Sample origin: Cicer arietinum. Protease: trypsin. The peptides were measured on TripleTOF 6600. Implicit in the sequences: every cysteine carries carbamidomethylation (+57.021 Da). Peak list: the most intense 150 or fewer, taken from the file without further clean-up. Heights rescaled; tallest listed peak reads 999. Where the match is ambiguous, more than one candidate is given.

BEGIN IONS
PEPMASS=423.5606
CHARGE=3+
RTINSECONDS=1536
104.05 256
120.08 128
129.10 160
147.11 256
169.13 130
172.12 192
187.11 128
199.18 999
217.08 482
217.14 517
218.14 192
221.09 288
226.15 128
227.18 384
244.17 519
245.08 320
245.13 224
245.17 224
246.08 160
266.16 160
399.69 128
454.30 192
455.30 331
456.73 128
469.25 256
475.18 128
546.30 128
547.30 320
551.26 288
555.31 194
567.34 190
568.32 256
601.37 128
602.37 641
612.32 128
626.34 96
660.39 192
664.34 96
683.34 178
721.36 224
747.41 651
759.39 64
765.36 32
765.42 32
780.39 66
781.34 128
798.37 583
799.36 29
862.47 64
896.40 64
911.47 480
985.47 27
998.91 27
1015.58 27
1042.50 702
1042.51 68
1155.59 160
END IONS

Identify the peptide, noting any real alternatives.
LIMLDDVGQHK
P(correct): 0.99

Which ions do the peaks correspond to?
104.05 = imm M; 147.11 = y1; 199.18 = a2; 227.18 = b2; 266.16 = y2-H2O; 399.69 = y7++; 469.25 = y4; 475.18 = int. MLDD; 568.32 = y5; 683.34 = y6; 781.34 = y7-NH3; 798.37 = y7; 911.47 = y8; 1042.50 = y9; 1155.59 = y10

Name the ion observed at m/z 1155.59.
Ion y10 is the peak at m/z 1155.59: the last 10 residues (IMLDDVGQHK), charge 1+.